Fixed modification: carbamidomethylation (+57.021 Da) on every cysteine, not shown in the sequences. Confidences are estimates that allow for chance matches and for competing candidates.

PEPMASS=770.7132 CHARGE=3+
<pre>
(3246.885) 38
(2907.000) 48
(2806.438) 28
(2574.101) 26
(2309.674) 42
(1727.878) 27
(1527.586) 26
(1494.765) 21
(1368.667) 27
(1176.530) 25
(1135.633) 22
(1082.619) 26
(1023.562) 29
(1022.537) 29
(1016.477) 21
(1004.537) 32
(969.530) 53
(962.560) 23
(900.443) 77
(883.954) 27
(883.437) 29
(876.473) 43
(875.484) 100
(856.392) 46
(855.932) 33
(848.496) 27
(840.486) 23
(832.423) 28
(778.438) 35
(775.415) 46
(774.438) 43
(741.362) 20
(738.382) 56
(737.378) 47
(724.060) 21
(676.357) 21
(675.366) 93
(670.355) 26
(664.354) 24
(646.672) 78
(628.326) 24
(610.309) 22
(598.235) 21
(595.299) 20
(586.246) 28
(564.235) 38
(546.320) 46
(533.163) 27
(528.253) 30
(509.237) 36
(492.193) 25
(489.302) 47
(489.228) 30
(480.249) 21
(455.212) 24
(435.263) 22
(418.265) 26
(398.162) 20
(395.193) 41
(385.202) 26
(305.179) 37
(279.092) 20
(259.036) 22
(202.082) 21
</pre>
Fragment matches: y9 (875.484); y7 (675.366); b8 (900.443); b7 (737.378); y5 (489.302); y6 (546.320); y8 (774.438); b4-17 (395.193); b5-18 (509.237); y10-18 (1004.537); y10 (1022.537); y4 (418.265); y11 (1135.633)
What it could be:
- NPLSDPLYDCIFTVEGAGLTK (prob. 98%)
Chemical formula: C103H160N24O34S
Calculated mass: 2309.1249 Da
Mass error: -3.1 ppm
Matched intensity: 30%
Backbone bonds with an ion: 10 of 20

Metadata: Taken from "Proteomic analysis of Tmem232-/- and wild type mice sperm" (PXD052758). The sample was obtained from Mus musculus. The sample: material: sperm from caudal epididymis; time: 8 weeks old; multiplexed genotypes: Tmem232 knockout and wild type. The peptides come from proteins digested with trypsin. The experiment used timsTOF Pro as its mass spectrometer. The peak lists were processed by MaxQuant, which moves fragments of known charge to their 1+ m/z.